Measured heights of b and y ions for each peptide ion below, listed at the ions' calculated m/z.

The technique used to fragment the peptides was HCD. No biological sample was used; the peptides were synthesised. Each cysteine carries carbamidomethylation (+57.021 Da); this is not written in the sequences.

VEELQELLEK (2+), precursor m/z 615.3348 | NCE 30
147.113	10	y1
229.118	80	b2
276.155	11	y2
358.161	32	b3
380.216	3	y6^2
389.239	18	y3
436.758	2	y7^2
471.245	5	b4
502.324	15	y4
565.801	1	y9^2
599.304	1	b5
631.366	25	y5
728.346	3	b6
759.425	39	y6
841.430	1	b7
872.509	41	y7
1001.551	100	y8
1130.594	31	y9

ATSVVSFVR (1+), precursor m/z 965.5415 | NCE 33
175.119	100	y1
260.124	8	b3
274.187	14	y2
359.193	39	b4
421.256	12	y3
458.261	14	b5
508.288	13	y4
545.293	9	b6
607.356	8	y5
692.361	7	b7
706.425	8	y6
793.457	7	y7

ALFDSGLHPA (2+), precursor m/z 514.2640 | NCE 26
185.128	41	b2
187.108	7	y2
324.167	8	y3
332.197	4	b3
422.203	15	y8^2
437.251	2	y4
447.224	2	b4
478.745	5	y9^2
494.272	6	y5
581.304	32	y6
696.331	45	y7
843.400	100	y8

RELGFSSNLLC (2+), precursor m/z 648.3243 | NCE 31
179.048	100	y1
292.133	26	y2
345.682	7	b6^2
502.762	11	b9^2
603.325	10	b5
690.357	12	b6
891.432	71	b8
1004.516	82	b9
1117.600	54	b10

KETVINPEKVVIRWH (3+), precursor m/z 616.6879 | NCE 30
156.077	45	y1
258.145	13	b2
286.176	1	b5^2
306.174	1	y4^2
342.156	8	y2
343.198	3	b6^2
355.708	2	y5^2
359.193	4	b3
391.724	1	b7^2
405.243	8	y6^2
456.245	2	b8^2
458.261	7	b4
469.290	14	y7^2
498.257	10	y3
520.293	2	b9^2
533.811	2	y8^2
569.827	16	b10^2
571.345	33	b5
582.338	32	y9^2
611.341	100	y4
619.361	5	b11^2
639.359	17	y10^2
675.903	1	b12^2
685.388	27	b6
695.901	19	y11^2
710.410	53	y5
745.436	12	y12^2
753.954	4	b13^2
782.441	2	b7
795.959	64	y13^2
809.478	55	y6
846.993	5	b14^2
860.481	50	y14^2
911.483	17	b8
937.573	21	y7
1039.578	3	b9
1066.616	2	y8
1163.668	12	y9
1277.711	3	y10

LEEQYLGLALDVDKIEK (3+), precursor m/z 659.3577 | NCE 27
147.113	63	y1
243.134	100	b2
372.177	20	b3
515.793	27	y9^2
600.845	33	y11^2
738.919	55	y13^2
802.948	34	y14^2
846.457	60	y7
867.470	93	y15^2
931.991	73	y16^2

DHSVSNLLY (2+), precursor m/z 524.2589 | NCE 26
182.081	52	y1
253.093	2	b2
263.616	1	b5^2
295.165	20	y2
320.638	2	b6^2
340.125	1	b3
377.180	23	b7^2
408.249	1	y3
433.722	3	b8^2
439.194	4	b4
526.226	2	b5
640.269	36	b6
753.353	100	b7
866.437	24	b8

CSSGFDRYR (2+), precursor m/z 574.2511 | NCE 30
175.119	100	y1
248.070	70	b2
335.102	12	b3
338.182	19	y2
450.720	21	y7^2
494.283	50	y3
654.219	41	b6
810.320	32	b7

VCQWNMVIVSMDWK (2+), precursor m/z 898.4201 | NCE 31
147.113	14	y1
260.106	58	b2
333.192	58	y2
388.165	53	b3
579.260	22	y4
666.292	100	y5
765.360	96	y6
819.328	22	b6
878.444	92	y7
977.512	69	y8
1108.553	44	y9
1222.596	72	y10
1408.675	46	y11
1536.734	17	y12

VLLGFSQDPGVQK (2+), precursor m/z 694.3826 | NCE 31
147.113	16	y1
213.160	77	b2
275.171	12	y2
326.244	5	b3
374.240	3	y3
383.265	5	b4
386.203	1	y7^2
429.719	1	y8^2
431.261	4	y4
503.254	5	y9^2
528.314	100	y5
530.334	5	b5
588.306	7	y11^2
643.341	13	y6
644.848	1	y12^2
771.400	8	y7
858.432	28	y8
860.451	5	b8
1005.500	10	y9
1062.521	33	y10
1175.605	15	y11